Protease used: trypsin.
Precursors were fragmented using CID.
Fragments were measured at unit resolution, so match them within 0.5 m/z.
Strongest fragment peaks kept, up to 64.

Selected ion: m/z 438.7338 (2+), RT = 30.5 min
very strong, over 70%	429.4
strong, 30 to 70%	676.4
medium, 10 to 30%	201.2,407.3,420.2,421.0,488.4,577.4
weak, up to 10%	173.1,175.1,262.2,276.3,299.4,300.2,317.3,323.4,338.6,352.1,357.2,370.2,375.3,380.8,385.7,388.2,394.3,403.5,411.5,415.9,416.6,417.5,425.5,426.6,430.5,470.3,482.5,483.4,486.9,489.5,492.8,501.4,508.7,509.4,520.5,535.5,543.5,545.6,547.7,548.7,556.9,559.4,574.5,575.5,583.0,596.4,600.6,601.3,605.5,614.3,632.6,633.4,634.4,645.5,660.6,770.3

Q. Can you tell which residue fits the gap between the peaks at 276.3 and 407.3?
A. The gap comes to 131.0. The residue that fits is methionine (M), residue mass 131.0.

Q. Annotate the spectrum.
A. 276.3 -> y2+, 407.3 -> y3+, 577.4 -> y5+, 676.4 -> y6+, 201.2 -> b2+, 300.2 -> b3+, 357.2 -> b4+, 470.3 -> b5+, 601.3 -> b6+, 559.4 -> y5-H2O+, 173.1 -> a2+, 429.4 -> precursor-H2O++

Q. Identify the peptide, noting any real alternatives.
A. AEVGLMTR
Match probability: 99%

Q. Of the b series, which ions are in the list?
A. b2, b3, b4, b5 and b6.